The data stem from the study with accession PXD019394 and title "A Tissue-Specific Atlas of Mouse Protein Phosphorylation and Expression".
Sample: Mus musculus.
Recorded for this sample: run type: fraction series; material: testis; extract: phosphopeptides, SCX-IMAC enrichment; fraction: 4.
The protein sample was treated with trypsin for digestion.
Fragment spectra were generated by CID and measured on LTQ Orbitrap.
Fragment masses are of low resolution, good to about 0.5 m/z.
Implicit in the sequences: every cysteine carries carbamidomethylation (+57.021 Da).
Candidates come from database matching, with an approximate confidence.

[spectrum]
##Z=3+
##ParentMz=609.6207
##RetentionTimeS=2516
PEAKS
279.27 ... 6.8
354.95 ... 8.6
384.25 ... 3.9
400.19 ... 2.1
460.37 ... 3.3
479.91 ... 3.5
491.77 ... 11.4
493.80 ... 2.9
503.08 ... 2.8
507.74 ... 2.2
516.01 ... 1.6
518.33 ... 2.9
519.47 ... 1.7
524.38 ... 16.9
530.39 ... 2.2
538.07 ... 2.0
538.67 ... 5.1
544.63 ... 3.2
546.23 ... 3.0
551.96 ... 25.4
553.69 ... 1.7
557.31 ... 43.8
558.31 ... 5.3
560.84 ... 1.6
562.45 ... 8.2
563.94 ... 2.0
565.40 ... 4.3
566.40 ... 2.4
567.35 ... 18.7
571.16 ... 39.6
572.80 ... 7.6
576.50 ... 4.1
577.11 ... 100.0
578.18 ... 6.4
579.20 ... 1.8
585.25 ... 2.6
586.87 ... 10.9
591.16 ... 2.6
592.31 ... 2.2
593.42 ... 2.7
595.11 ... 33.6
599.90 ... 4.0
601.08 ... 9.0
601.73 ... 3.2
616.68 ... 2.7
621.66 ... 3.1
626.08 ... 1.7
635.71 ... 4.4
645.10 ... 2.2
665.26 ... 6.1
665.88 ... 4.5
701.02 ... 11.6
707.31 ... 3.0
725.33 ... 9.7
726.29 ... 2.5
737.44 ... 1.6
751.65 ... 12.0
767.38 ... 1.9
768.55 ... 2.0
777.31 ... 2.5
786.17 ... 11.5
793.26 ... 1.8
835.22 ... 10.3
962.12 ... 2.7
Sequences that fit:
* ASS[Phospho]TAKVPAS[Phospho]PLPGLDR, fair
* AS[Phospho]STAKVPAS[Phospho]PLPGLDR, speculative
* ASST[Phospho]AKVPAS[Phospho]PLPGLDR, speculative
The fragments leave the site open.
Source protein: Serine/threonine-protein kinase MARK2 (Mark2, Q05512) | Taxon: Mus musculus
Peak annotations for the leading candidate: y4 460.37, y5 557.31, y10^2 551.96, y11^2 601.08, y13^2 701.02, y14^2 751.65, y15^2 835.22, b7 725.33, y15-H3PO4^2 786.17, b5-H3PO4 400.19, b7-H2O 707.31, b11-H3PO4^2 530.39, b12-H3PO4^2 586.87, prec-H3PO4^3 577.11, y5 iso1 558.31, b7 iso1 726.29